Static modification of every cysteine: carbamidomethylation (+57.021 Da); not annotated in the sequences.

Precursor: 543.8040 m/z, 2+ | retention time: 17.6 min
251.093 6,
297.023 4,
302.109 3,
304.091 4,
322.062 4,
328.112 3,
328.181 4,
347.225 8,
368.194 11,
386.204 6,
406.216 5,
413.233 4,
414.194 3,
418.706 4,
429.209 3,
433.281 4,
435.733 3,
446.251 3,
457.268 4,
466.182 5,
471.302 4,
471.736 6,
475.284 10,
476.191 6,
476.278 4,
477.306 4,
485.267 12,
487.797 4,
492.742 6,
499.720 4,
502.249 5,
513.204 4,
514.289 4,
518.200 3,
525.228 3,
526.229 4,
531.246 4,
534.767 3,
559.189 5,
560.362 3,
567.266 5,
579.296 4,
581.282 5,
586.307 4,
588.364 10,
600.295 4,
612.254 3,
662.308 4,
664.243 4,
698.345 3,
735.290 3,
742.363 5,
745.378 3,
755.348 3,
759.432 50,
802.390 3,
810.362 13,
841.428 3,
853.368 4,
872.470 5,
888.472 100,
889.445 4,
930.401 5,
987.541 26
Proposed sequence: VVEGNIQSLK (very high)
Mods: none
Chemical formula: C47H83N13O16
Theoretical neutral mass: 1085.6081 Da
Mass error: -13.4 ppm
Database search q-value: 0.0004
Neutral mass: 1085.593 Da
Peak identities: b3 328.181, y3 347.225, EGNI internal 414.194, y8-H2O²⁺ 435.733, y4-H2O 457.268, y4 475.284, y9-H2O²⁺ 485.267, y5 588.364, y7 759.432, y8 888.472, y9 987.541

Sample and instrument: Cleavage enzyme: trypsin.